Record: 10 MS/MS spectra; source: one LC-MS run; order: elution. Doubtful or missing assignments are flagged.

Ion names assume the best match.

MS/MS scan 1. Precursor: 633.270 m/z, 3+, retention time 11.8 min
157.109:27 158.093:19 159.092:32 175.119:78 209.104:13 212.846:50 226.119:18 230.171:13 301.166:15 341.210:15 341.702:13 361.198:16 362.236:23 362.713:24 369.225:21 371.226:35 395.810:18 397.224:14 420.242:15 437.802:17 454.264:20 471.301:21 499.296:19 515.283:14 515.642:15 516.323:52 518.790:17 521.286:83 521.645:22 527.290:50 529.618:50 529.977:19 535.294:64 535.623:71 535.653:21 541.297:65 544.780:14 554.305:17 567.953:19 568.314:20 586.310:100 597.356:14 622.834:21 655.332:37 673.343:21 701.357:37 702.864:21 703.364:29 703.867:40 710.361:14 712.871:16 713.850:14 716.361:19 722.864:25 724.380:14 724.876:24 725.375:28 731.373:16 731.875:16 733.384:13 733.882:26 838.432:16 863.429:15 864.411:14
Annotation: 586.310 [y4] | 175.119 [y1] | 655.332 [y5-98] | 159.092 [immonium W] | 157.109 [y1-18] | 362.713 [b4-98(2+)] | 362.236 [b1] | 471.301 [a2] | 568.314 [b3-98] | 158.093 [y1-17] | 499.296 [b2] | 361.198 [y2]
Possible sequences:
- [TMTpro]-GHS[Phospho]RS[Phospho]RS[Phospho]PQWR, 99%

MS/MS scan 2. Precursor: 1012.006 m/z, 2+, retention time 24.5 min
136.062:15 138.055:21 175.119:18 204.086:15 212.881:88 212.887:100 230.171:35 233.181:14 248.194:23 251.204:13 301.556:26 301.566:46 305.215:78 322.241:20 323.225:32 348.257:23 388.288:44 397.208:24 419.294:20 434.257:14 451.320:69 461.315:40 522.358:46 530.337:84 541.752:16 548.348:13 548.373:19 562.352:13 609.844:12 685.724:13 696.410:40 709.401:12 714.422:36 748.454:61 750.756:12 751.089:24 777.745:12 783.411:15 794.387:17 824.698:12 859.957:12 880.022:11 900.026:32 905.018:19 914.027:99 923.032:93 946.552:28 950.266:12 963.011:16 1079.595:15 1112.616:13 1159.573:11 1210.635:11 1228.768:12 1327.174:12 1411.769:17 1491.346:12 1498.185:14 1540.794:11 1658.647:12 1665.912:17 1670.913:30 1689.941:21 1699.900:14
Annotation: 530.337 [b2-18] | 305.215 [intact tag] | 451.320 [y1] | 748.454 [y4] | 522.358 [y2] | 461.315 [b1] | 714.422 [b4-98] | 946.552 [y6] | 794.387 [b4-18] | 548.348 [b2]
Possible sequences:
- [TMTpro]-RSPS[Phospho]PS[Phospho]PTPEAK[TMTpro] picked at isotope +1, 70%
- [TMTpro]-RS[Phospho]PSPS[Phospho]PTPEAK[TMTpro] picked at isotope +1, 15%
The doubt is over which residue is modified.

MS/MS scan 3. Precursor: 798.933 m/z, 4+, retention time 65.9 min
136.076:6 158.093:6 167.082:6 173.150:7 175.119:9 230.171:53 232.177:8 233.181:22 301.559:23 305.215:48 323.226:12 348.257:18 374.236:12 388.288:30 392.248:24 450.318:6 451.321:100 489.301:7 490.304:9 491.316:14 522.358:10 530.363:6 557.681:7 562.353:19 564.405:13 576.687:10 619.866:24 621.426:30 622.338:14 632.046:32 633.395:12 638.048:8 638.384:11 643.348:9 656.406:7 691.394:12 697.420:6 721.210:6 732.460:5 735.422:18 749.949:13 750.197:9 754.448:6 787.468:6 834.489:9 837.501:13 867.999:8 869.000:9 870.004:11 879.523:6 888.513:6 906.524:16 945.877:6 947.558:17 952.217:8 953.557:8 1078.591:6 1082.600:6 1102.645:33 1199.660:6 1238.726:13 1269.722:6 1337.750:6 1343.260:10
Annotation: 451.321 [y1] | 305.215 [intact tag] | 1102.645 [y8-98] | 621.426 [y3] | 619.866 [b6(2+)] | 392.248 [b1] | 562.353 [b3] | 947.558 [b10-98(2+)] | 906.524 [y6-98] | 491.316 [b2] | 837.501 [y5] | 1238.726 [b6] | 564.405 [y2] | 633.395 [int. AEK[TMTpro]] | 691.394 [b4] | 576.687 [b8(3+)] | 557.681 [b7(3+)] | 732.460 [y4-18]
Possible sequences:
- [TMTpro]-SVAEK[TMTpro]N[Deamidated]K[TMTpro]GPS[Phospho]PVS[Phospho]SEGIK[TMTpro] picked at isotope +1, 90%

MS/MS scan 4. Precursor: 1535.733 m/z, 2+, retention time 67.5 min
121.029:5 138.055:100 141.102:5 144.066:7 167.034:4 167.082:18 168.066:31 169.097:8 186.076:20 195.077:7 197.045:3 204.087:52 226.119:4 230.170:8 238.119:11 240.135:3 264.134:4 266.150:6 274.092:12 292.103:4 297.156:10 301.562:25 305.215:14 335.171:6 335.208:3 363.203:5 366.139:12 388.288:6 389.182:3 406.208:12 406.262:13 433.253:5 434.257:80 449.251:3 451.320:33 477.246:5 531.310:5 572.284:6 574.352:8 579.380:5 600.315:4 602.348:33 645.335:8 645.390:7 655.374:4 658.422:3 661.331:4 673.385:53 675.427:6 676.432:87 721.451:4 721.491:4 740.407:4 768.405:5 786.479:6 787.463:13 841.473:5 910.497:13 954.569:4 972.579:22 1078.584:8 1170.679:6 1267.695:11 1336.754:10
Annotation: 676.432 [y3] | 434.257 [b1] | 673.385 [b4] | 451.320 [y1] | 602.348 [b3] | 972.579 [y6] | 305.215 [intact tag] | 787.463 [y4-17] | 910.497 [b7-98] | 406.262 [a1] | 297.156 [int. PAQ] | 1336.754 [y10-98] | 574.352 [a3] | 1078.584 [b9-98] | 169.097 [int. PA] | 645.390 [a4] | 266.150 [int. PAP] | 786.479 [y4-18] | 1170.679 [y8] | 531.310 [b2] | 141.102 [int. PA-28] | 579.380 [y2] | 841.473 [b6] | 226.119 [int. QP] | 655.374 [b4-18] | 658.422 [y3-18] | 240.135 [int. PAA]
Possible sequences:
- [TMTpro]-EPAAPAS[Phospho]PAPS[Phospho]PVPS[Phospho]PTPAQPQK[TMTpro], 85%
- [TMTpro]-EPAAPAS[Phospho]PAPS[Phospho]PVPSPT[Phospho]PAQPQK[TMTpro], 10%
The doubt is over which residue is modified.

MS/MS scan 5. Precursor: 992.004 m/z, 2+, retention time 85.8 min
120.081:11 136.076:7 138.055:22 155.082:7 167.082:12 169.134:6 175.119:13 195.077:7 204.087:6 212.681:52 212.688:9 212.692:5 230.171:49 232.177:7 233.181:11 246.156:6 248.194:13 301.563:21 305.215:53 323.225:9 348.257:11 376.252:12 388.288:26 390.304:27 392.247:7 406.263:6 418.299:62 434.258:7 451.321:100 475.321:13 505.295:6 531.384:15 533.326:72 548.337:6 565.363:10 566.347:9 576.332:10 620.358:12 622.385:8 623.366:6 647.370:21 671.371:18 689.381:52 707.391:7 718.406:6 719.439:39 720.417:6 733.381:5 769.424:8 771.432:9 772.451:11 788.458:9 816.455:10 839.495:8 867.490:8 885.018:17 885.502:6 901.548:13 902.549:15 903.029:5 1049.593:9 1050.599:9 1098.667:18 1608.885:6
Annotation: 451.321 [y1] | 533.326 [b2] | 418.299 [b1] | 305.215 [intact tag] | 689.381 [b4-98] | 719.439 [y4] | 390.304 [a1] | 902.549 [y6-98 iso1] | 901.548 [y6-98] | 620.358 [b3] | 565.363 [y2] | 788.458 [y5-98] | 622.385 [y3] | 885.502 [b6-98] | 548.337 [y2-17]
Possible sequences:
- [TMTpro]-LDSS[Phospho]PVLS[Phospho]PGNK[TMTpro] picked at isotope +1, 99%

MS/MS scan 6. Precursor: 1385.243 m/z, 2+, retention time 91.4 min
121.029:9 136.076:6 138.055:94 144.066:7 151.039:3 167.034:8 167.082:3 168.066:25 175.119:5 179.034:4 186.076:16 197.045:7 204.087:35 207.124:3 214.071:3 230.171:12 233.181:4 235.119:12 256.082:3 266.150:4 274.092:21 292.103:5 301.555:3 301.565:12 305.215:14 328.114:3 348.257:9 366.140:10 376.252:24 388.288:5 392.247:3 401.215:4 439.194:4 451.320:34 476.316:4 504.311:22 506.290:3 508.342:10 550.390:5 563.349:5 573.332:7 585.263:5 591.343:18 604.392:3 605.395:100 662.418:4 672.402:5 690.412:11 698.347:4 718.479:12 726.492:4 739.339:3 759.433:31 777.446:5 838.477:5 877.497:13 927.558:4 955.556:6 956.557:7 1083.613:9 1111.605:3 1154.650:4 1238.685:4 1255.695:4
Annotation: 605.395 [y3] | 451.320 [y1] | 759.433 [b5-98] | 376.252 [b1] | 504.311 [b2] | 591.343 [b3] | 305.215 [intact tag] | 718.479 [y4] | 690.412 [b4] | 508.342 [y2] | 1083.613 [b8-98] | 348.257 [a1] | 956.557 [b7-98 iso1] | 573.332 [b3-18] | 955.556 [b7-98] | 563.349 [a3] | 672.402 [b4-18] | 662.418 [a4] | 1154.650 [b9-98] | 1255.695 [b10-98] | 476.316 [a2]
Possible sequences:
- [TMTpro]-AQSVS[Phospho]PVQATPSGGSAQLLPGK[TMTpro] picked at isotope +1, 95%

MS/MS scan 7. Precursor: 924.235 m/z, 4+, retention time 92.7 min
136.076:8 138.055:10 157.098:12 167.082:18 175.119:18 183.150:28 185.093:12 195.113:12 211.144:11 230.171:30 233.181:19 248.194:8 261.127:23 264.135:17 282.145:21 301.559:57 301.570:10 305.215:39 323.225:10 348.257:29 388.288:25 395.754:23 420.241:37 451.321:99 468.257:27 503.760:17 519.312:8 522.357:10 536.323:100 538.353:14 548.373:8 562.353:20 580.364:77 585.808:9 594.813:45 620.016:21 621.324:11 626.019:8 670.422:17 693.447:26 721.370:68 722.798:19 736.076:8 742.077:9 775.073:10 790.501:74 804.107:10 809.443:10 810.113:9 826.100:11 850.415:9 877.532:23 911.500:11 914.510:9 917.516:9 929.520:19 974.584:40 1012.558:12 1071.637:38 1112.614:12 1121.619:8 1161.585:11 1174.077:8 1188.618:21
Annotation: 536.323 [y7(2+)] | 451.321 [y1] | 580.364 [y2] | 790.501 [y4] | 721.370 [b4] | 594.813 [b8-98(2+)] | 974.584 [y6] | 305.215 [intact tag] | 1071.637 [y7] | 420.241 [b1] | 183.150 [int. PI-28] | 693.447 [y3] | 877.532 [y5] | 395.754 [y4(2+)] | 282.145 [int. PSP] | 1188.618 [b8-98] | 562.353 [y2-18] | 167.082 [int. PS-18] | 264.135 [int. PSP-18] | 503.760 [b6(2+)] | 185.093 [int. PS] | 157.098 [int. PS-28] | 195.113 [int. PP] | 211.144 [int. PI] | 621.324 [int. PPSPIE] | 850.415 [b5] | 519.312 [b2]
Possible sequences:
- [TMTpro]-DVSDERLS[Phospho]PAK[TMTpro]S[Phospho]PSLSPSPPSPIEK[TMTpro] picked at isotope +1, 30%
- [TMTpro]-DVSDERLS[Phospho]PAK[TMTpro]SPSLS[Phospho]PSPPSPIEK[TMTpro] picked at isotope +1, 30%
- [TMTpro]-DVSDERLS[Phospho]PAK[TMTpro]SPSLSPS[Phospho]PPSPIEK[TMTpro] picked at isotope +1, 30%
- [TMTpro]-DVSDERLS[Phospho]PAK[TMTpro]SPS[Phospho]LSPSPPSPIEK[TMTpro] picked at isotope +1, 5%
The doubt is over which residue is modified.

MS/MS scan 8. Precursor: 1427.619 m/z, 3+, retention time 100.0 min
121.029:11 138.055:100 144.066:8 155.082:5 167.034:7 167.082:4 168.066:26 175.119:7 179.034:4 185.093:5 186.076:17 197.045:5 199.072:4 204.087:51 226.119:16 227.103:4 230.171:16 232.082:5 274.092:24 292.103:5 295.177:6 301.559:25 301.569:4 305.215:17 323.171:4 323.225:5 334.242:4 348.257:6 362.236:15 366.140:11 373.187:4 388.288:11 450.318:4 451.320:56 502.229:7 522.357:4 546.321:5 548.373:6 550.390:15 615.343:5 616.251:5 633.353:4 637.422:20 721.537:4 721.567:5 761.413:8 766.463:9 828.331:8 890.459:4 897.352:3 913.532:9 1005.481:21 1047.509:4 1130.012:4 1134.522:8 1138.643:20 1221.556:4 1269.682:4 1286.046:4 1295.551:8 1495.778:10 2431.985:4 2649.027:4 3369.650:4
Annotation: 451.320 [y1] | 1005.481 [b7] | 637.422 [y3] | 1138.643 [y7] | 305.215 [intact tag] | 362.236 [b1] | 550.390 [y2] | 1495.778 [y10] | 766.463 [y4] | 913.532 [y5] | 1134.522 [b8] | 761.413 [b5] | 502.229 [int. PQFE] | 546.321 [b3] | 615.343 [b4-18] | 373.187 [int. PQF] | 633.353 [b4] | 1269.682 [y8] | 1221.556 [b9] | 334.242 [a1] | 890.459 [b6]
Possible sequences:
- [TMTpro]-GPSSQEDESGGLEDS[Phospho]PDRGAC[Carbamidomethyl]ST[Phospho]PEMPQFESVK[TMTpro] picked at isotope +2, 60%
- [TMTpro]-GPSSQEDESGGLEDS[Phospho]PDRGAC[Carbamidomethyl]S[Phospho]TPEMPQFESVK[TMTpro] picked at isotope +2, 20%
- [TMTpro]-GPSSQEDESGGLEDSPDRGAC[Carbamidomethyl]S[Phospho]T[Phospho]PEMPQFESVK[TMTpro] picked at isotope +2, 15%
The doubt is over which residue is modified.

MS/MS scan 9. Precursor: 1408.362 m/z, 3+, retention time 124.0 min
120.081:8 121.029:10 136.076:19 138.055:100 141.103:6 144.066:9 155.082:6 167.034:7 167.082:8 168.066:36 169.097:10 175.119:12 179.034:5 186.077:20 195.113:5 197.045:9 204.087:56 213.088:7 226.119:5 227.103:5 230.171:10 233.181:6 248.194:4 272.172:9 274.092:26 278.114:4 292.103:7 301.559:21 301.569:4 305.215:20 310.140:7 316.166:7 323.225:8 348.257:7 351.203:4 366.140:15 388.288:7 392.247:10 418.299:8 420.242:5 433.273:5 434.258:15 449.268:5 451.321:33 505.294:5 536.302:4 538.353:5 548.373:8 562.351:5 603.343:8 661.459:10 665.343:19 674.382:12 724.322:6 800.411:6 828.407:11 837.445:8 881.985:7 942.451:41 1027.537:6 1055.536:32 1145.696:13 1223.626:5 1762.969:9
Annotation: 942.451 [b6] | 451.321 [y1] | 1055.536 [b7] | 305.215 [intact tag] | 136.076 [immonium Y] | 665.343 [b4] | 1145.696 [y8] | 828.407 [b5] | 661.459 [y3] | 392.247 [b1] | 1762.969 [y15] | 120.081 [immonium F] | 316.166 [int. PAF] | 881.985 [y15(2+)] | 1027.537 [a7] | 800.411 [a5] | 1223.626 [b9] | 449.268 [b2] | 536.302 [b3]
Possible sequences:
- [TMTpro]-SGSEYNLPAFMSLYSPTET[Phospho]PSGSSTTPSSGRPLK[TMTpro] picked at isotope +1, 30%
- [TMTpro]-SGSEYNLPAFMSLYS[Phospho]PTETPSGSSTTPSSGRPLK[TMTpro] picked at isotope +1, 30%
- [TMTpro]-SGSEYNLPAFMS[Phospho]LYSPTETPSGSSTTPSSGRPLK[TMTpro] picked at isotope +1, 15%
- [TMTpro]-SGSEYNLPAFMSLY[Phospho]SPTETPSGSSTTPSSGRPLK[TMTpro] picked at isotope +1, 10%
The doubt is over which residue is modified.

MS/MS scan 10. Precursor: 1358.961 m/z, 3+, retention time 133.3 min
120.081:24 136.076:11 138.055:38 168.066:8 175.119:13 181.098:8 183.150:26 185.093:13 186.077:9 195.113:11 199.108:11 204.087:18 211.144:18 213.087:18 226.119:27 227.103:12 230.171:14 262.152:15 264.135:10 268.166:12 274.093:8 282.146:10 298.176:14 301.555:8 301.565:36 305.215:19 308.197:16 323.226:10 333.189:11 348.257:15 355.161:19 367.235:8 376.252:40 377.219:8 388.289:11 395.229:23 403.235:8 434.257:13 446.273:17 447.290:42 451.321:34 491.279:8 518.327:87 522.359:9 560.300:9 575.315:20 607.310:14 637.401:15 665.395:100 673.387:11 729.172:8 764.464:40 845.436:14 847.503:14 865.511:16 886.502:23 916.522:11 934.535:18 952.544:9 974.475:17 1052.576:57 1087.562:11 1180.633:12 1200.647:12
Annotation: 1052.576 [y10-98] | 226.119 [int. GAP] | 886.502 [y8] | 395.229 [y7(2+)] | 575.315 [y5] | 305.215 [intact tag] | 355.161 [int. EPQ] | 974.475 [b7-98] | 446.273 [y4] | 262.152 [y2] | 845.436 [b6-98] | 175.119 [y1] | 434.257 [b1] | 268.166 [int. PLG] | 1200.647 [b9-98] | 1180.633 [y12-98] | 136.076 [immonium Y] | 1087.562 [b8-98] | 333.189 [y3] | 673.387 [b4-98] | 560.300 [b3-98] | 491.279 [b2]
Possible sequences:
- [TMTpro]-EGS[Phospho]LGDELLPLGYAEPEPQEGASAGAPS[Phospho]PTLELASR picked at isotope +2, 90%

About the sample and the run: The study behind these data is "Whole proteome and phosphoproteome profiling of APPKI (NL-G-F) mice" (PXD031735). The sample was obtained from Mus musculus. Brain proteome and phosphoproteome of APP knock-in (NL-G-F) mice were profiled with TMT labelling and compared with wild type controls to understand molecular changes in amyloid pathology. Conditions of this sample: material: brain. Proteolysis was carried out with trypsin. Note that the data were acquired on Q Exactive HF with HCD fragmentation.